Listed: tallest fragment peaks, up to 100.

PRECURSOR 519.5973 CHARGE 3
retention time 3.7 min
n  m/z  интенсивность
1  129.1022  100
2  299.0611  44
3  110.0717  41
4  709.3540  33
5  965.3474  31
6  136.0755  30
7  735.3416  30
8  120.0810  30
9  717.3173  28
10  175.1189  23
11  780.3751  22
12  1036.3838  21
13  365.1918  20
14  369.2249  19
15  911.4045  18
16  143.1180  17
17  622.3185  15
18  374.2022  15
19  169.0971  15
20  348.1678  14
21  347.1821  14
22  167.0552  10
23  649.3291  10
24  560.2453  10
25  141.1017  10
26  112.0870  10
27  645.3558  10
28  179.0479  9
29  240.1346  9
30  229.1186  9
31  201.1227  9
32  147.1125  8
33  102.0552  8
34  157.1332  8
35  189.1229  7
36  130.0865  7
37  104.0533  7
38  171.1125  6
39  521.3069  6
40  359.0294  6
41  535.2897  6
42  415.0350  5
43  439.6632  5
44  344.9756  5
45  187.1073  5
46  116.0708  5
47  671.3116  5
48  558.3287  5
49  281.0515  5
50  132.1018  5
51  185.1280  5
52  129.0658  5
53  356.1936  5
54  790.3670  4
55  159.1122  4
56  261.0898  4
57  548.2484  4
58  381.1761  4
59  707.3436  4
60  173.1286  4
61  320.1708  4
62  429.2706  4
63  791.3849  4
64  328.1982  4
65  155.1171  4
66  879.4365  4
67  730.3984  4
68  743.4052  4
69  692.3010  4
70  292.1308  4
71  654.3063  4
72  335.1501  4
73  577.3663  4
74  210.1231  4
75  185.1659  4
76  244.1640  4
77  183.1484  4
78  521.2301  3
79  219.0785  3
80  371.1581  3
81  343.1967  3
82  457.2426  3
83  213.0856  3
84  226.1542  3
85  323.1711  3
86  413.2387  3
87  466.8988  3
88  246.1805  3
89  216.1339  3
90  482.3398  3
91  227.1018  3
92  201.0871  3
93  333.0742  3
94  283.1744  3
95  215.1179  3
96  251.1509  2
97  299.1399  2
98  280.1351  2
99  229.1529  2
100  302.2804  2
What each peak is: 132.1018 (y_1), 189.1229 (y_2), 535.2897 (y_5), 622.3185 (y_6), 709.3540 (y_7), 365.1918 (b_3), 735.3416 (b_7), 171.1125 (y_2-H2O), 343.1967 (y_4-CH4SO), 645.3558 (y_7-CH4SO), 210.1231 (b_2-H2O), 347.1821 (b_3-H2O), 348.1678 (b_3-NH3), 560.2453 (b_5-NH3), 280.1351 (b_5-H2O++), 707.3436 (a_7), 371.1581 (int(PDTG)), 374.2022 (int(SSKA)), 104.0533 (imm M), 110.0717 (imm H)
Best match: QVHPDTGISSKAM[Oxidation]GI
Confidence in the match: near certain, 99%
Modifications: oxidation on M13
Intensity explained: 26%
Bonds covered: 7 of 14
Neutral mass: 1555.770 Da

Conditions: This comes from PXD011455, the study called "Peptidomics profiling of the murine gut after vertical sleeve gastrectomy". The sample originates from Mus musculus. Sample conditions: extract: 80% acetonitrile supernatant, HLB solid phase extraction, reduced and alkylated peptides. The experiment did not involve protease digestion of the sample. Spectra were acquired on Q Exactive.